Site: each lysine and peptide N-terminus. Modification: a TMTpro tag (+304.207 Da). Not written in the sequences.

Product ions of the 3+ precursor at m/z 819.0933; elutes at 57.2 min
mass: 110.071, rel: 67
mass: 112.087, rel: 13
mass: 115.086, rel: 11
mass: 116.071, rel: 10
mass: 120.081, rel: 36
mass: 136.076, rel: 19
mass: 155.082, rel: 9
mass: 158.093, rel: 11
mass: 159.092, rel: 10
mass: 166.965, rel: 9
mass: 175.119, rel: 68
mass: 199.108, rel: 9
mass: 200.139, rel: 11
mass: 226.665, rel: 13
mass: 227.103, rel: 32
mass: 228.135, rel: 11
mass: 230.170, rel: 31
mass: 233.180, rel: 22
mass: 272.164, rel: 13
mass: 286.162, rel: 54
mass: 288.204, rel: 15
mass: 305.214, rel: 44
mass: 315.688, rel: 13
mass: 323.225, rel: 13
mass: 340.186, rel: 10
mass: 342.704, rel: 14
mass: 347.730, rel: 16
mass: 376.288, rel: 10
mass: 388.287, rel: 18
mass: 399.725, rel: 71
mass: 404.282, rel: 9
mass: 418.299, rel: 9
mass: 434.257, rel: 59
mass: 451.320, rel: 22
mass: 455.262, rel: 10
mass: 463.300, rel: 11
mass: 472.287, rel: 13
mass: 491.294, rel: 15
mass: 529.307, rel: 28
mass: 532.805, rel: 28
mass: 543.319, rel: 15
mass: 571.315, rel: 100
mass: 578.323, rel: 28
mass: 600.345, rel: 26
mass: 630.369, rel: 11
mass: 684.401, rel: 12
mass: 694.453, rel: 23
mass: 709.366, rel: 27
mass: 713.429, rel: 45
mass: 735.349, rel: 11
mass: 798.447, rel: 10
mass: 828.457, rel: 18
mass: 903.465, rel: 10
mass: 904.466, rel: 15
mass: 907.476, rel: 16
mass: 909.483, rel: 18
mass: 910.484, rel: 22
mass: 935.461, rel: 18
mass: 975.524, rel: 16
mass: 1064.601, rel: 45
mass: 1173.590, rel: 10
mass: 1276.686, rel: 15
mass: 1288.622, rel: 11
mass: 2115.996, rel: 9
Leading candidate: WSMPELMPDPSADSKR (high, 99%)
Modifications: only the fixed ones; Calculated monoisotopic mass: 2454.2532 Da; Matched intensity: 27%; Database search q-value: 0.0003; Source protein: Chromodomain-helicase-DNA-binding protein 3 (CHD3, Q12873); Organism: Homo sapiens
Annotated peaks:
mass: 110.071, rel: 67, ion: unknown
mass: 112.087, rel: 13, ion: immonium R-17
mass: 115.086, rel: 11, ion: unknown
mass: 116.071, rel: 10, ion: unknown
mass: 120.081, rel: 36, ion: unknown
mass: 136.076, rel: 19, ion: unknown
mass: 155.082, rel: 9, ion: unknown
mass: 158.093, rel: 11, ion: y1-17
mass: 159.092, rel: 10, ion: immonium W
mass: 166.965, rel: 9, ion: unknown
mass: 175.119, rel: 68, ion: y1
mass: 199.108, rel: 9, ion: unknown
mass: 200.139, rel: 11, ion: unknown
mass: 226.665, rel: 13, ion: unknown
mass: 227.103, rel: 32, ion: unknown
mass: 228.135, rel: 11, ion: unknown
mass: 230.170, rel: 31, ion: unknown
mass: 233.180, rel: 22, ion: unknown
mass: 272.164, rel: 13, ion: unknown
mass: 286.162, rel: 54, ion: unknown
mass: 288.204, rel: 15, ion: unknown
mass: 305.214, rel: 44, ion: intact tag
mass: 315.688, rel: 13, ion: unknown
mass: 323.225, rel: 13, ion: unknown
mass: 340.186, rel: 10, ion: internal PEL
mass: 342.704, rel: 14, ion: unknown
mass: 347.730, rel: 16, ion: y3^2
mass: 376.288, rel: 10, ion: unknown
mass: 388.287, rel: 18, ion: unknown
mass: 399.725, rel: 71, ion: unknown
mass: 404.282, rel: 9, ion: unknown
mass: 418.299, rel: 9, ion: unknown
mass: 434.257, rel: 59, ion: unknown
mass: 451.320, rel: 22, ion: unknown
mass: 455.262, rel: 10, ion: unknown
mass: 463.300, rel: 11, ion: a1
mass: 472.287, rel: 13, ion: unknown
mass: 491.294, rel: 15, ion: b1
mass: 529.307, rel: 28, ion: unknown
mass: 532.805, rel: 28, ion: y7^2
mass: 543.319, rel: 15, ion: unknown
mass: 571.315, rel: 100, ion: unknown
mass: 578.323, rel: 28, ion: b2
mass: 600.345, rel: 26, ion: unknown
mass: 630.369, rel: 11, ion: unknown
mass: 684.401, rel: 12, ion: unknown
mass: 694.453, rel: 23, ion: y3
mass: 709.366, rel: 27, ion: b3
mass: 713.429, rel: 45, ion: unknown
mass: 735.349, rel: 11, ion: unknown
mass: 798.447, rel: 10, ion: unknown
mass: 828.457, rel: 18, ion: unknown
mass: 903.465, rel: 10, ion: unknown
mass: 904.466, rel: 15, ion: unknown
mass: 907.476, rel: 16, ion: unknown
mass: 909.483, rel: 18, ion: unknown
mass: 910.484, rel: 22, ion: unknown
mass: 935.461, rel: 18, ion: b5
mass: 975.524, rel: 16, ion: unknown
mass: 1064.601, rel: 45, ion: y7
mass: 1173.590, rel: 10, ion: unknown
mass: 1276.686, rel: 15, ion: y9
mass: 1288.622, rel: 11, ion: unknown
mass: 2115.996, rel: 9, ion: unknown

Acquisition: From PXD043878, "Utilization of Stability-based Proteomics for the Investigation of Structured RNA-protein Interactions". The material is from Homo sapiens. Conditions of this sample: strain: LNCaP; material: nuclear lysate. The protease used was trypsin. Precursors were fragmented using HCD; instrument: Orbitrap Exploris 480.